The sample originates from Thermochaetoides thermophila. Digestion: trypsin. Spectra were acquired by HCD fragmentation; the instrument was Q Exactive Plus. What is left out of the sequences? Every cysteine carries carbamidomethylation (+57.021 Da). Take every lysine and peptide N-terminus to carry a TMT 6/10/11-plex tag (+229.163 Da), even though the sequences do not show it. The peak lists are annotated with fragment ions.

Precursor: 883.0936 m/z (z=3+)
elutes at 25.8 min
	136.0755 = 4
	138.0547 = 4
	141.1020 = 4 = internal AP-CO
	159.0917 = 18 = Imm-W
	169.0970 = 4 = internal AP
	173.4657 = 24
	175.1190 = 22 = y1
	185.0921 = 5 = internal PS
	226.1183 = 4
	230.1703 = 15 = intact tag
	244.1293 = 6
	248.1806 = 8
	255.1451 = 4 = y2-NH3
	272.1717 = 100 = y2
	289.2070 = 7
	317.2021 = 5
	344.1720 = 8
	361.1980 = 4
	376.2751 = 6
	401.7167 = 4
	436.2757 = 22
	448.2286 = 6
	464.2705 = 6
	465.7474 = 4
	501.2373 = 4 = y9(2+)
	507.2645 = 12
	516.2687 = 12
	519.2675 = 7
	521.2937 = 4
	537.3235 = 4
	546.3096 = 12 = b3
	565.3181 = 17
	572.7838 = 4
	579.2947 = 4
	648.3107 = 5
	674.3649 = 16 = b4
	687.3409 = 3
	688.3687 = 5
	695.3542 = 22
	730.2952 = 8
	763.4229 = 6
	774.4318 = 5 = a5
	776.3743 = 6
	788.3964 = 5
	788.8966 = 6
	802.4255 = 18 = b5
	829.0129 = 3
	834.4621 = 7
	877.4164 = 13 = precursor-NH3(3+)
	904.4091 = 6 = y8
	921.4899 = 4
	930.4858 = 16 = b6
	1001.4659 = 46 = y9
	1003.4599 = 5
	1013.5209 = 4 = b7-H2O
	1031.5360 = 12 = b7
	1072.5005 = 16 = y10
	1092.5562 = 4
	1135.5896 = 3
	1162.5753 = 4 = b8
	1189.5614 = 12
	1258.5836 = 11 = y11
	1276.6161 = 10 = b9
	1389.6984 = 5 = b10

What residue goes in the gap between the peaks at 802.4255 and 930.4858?
With a residue mass of 128.0586, glutamine (Q) matches the gap of 128.0603.

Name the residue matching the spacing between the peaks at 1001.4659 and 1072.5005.
Measured gap 71.0346 versus residue mass 71.0371: a match to alanine (A).

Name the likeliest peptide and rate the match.
TSQQQQTMNLWAPSSSQQDPR
Estimated probability: 99%

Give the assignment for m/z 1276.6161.
That's b9 at m/z 1276.6161, in other words the first 9 residues (TSQQQQTMN), charge 1+.

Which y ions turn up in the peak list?
y1, y2, y8, y9, y10 and y11.

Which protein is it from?
Pumilio homology domain family member 3 (CTHT_0023280, G0S4R7, Chaetomium thermophilum), residues 385 to 405.

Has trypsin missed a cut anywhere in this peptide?
The peptide contains none.